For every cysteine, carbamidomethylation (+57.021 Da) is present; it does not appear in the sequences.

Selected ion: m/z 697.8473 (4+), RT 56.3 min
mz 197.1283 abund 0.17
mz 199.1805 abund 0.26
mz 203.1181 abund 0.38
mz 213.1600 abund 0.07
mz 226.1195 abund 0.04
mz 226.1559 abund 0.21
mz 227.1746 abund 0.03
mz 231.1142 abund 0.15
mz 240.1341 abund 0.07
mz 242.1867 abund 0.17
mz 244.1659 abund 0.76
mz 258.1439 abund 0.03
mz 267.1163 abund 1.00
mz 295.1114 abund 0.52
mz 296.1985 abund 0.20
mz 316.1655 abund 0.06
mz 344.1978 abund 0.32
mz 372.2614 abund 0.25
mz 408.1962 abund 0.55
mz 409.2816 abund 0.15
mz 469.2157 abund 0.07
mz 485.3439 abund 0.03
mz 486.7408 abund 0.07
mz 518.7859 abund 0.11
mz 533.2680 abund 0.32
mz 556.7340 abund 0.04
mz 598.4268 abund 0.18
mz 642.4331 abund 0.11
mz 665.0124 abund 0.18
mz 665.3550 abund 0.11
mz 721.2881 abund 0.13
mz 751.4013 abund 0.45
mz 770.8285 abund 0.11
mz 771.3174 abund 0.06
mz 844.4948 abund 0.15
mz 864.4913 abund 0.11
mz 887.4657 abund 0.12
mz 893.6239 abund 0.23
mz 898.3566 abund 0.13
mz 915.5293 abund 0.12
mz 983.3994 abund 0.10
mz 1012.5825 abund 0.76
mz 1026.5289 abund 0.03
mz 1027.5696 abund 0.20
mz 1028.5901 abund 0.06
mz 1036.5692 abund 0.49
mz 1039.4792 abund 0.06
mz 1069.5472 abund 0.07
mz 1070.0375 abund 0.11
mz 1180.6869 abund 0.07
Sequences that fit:
* M(ox)FLGSVSNYCTNHAHCPVVIIKPK (90%)
PTMs: oxidation on M1 | Calculated monoisotopic mass: 2787.3659 Da | Mass error: -2.1 ppm | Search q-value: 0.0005 | Residues the ladder does not order: M1-F2, G4-V6, S7-Y9, C10-C16, P17-V19, P23-K24
Matched peaks: {"226.16": "y2-H2O", "231.11": "b2-CH4SO", "240.13": "int. LGS-H2O", "244.17": "y2", "258.14": "int. LGS", "267.12": "a2", "295.11": "b2", "296.20": "int. PVV", "344.20": "b3-CH4SO", "372.26": "y3", "408.20": "b3", "409.28": "int. PVVI", "485.34": "y4", "598.43": "y5", "887.47": "y15^2", "893.62": "y8", "1069.55": "y18^2"}

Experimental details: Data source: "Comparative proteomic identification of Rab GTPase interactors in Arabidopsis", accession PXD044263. Organism of origin: Arabidopsis thaliana. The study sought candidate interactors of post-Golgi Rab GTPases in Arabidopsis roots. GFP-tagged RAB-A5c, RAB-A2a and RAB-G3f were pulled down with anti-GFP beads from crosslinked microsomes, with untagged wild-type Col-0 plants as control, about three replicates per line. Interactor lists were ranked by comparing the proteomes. Liquid-grown seedling roots treated with NAA; DTSSP crosslinking, microsome solubilisation in CHAPS, anti-GFP magnetic bead co-IP; short SDS-PAGE, in-gel trypsin digestion; C18 nanoLC 60 min gradient, Q Exactive HF, top-12 HCD. The sample: strain: Col-0; material: roots; treatment: naphthyl acetic acid; dose: 5 µM; time: 3 days after treatment (17 days growth); medium: 0.3x Murashige and Skoog, 1% sucrose, liquid; extract: anti-GFP co-immunoprecipitation of crosslinked microsomes. Protease for the digest: trypsin.